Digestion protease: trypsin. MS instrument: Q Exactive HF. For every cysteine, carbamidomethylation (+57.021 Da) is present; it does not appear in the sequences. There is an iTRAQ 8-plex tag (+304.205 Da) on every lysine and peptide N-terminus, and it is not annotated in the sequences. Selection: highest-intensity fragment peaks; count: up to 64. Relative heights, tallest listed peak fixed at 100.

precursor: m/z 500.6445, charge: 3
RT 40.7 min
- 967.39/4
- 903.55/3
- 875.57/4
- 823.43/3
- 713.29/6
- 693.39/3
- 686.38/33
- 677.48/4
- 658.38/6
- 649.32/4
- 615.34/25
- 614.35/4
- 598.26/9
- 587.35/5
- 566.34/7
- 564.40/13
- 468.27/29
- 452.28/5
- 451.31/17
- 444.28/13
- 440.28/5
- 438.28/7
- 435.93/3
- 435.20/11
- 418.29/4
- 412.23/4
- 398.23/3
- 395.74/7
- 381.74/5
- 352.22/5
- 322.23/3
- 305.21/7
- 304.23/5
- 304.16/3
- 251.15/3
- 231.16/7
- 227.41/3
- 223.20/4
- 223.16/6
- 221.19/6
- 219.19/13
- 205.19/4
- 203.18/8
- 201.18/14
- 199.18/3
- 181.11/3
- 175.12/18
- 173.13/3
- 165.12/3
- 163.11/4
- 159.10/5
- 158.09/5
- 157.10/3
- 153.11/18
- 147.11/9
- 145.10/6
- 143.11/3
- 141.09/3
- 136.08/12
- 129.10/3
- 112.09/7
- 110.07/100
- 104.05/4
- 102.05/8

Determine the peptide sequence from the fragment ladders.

The 3+ precursor ion, m/z 500.6445, has neutral mass 1498.912 Da.

Take water plus a proton (19.018) as the start and read the y series from the C-terminus:
y1 451.31: +432.29 = K(+304.21)
y2 564.40: +113.09 = L/I
y3 677.48: +113.08 = L/I
Step from the last y ion to MH+: 822.44 = an unassigned stretch

b series, N-terminal residue first, counted from a proton (1.007):
b1 468.27: +467.26 = Y with the terminal +304.21
b2 615.34: +147.07 = F
b3 686.38: +71.04 = A
b4 823.43: +137.05 = H
What remains between the final b ion and the whole peptide (MH+, less water)? 658.48 = an unassigned stretch

Record: peptide YFAHIIK, matched; mass 1498.912 Da, calculated. The steps do not tell L from I, so the letters chosen there are not shown by the ladders.

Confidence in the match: confident
Annotated peaks: 110.07 (immonium H), 136.08 (immonium Y), 223.16 (int(HI-CO)), 251.15 (int(HI)), 305.21 (tag ion), 412.23 (b4^2), 440.28 (a1), 451.31 (y1), 468.27 (b1), 564.40 (y2), 587.35 (a2), 615.34 (b2), 658.38 (a3), 677.48 (y3), 686.38 (b3), 823.43 (b4)